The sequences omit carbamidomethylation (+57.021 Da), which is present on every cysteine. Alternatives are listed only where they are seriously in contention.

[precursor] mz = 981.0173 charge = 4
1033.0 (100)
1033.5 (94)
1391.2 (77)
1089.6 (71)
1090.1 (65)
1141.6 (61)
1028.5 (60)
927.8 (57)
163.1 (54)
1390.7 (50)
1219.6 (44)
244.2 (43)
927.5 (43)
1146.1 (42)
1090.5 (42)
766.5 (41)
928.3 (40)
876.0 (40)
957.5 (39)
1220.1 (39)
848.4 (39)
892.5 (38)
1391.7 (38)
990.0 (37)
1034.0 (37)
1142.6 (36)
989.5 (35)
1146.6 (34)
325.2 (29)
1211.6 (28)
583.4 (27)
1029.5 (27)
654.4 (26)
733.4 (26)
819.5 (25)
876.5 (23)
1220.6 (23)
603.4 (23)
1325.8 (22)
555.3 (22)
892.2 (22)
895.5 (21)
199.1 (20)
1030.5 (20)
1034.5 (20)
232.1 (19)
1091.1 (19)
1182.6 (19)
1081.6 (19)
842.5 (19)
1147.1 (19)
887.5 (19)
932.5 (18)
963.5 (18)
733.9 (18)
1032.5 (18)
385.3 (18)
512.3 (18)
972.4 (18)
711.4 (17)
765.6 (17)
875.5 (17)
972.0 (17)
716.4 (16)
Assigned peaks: 232.1 = y2 | 766.5 = y7 | 895.5 = y8 | 1081.6 = y10 | 1182.6 = y11 | 819.5 = y16(2+) | 876.0 = y17(2+) | 932.5 = y18(2+) | 990.0 = y19(2+) | 1033.0 = y20(2+) | 1089.6 = y21(2+) | 1146.1 = y22(2+) | 1219.6 = y23(2+) | 1391.2 = y27(2+) | 927.8 = y27(3+) | 199.1 = b2 | 512.3 = b5 | 583.4 = b6 | 654.4 = b7 | 711.4 = b8 | 842.5 = b9 | 957.5 = b10 | 1028.5 = b11 | 1141.6 = b12 | 972.4 = b20(2+) | 963.5 = b20-H2O(2+) | 555.3 = y5-NH3 or a6 | 1325.8 = b14 or b27-H2O(2+)
Putative IDs:
* VVLAEAAGMDALPSSAFLLSNLLDAVVATADEPPPKN[Deamidated]GR, probability 95%
Calculated monoisotopic mass: 3920.0241 Da
Precursor mass error: +4.1 ppm
Bonds covered: 22 of 38
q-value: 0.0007
From protein: E3 ubiquitin-protein ligase TRIM71 (TRIM71, Q2Q1W2)
Location: 98-136
Species: Homo sapiens
Order taken from the database: L3-E5, P13-A16, D24-A28, A30-D31, P33-N37, G38-R39

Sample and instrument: The sample comes from Homo sapiens. Protein cleavage by trypsin. How were the spectra acquired? On Orbitrap Fusion Lumos, using HCD. MS2 resolution: low (0.5 m/z tolerance).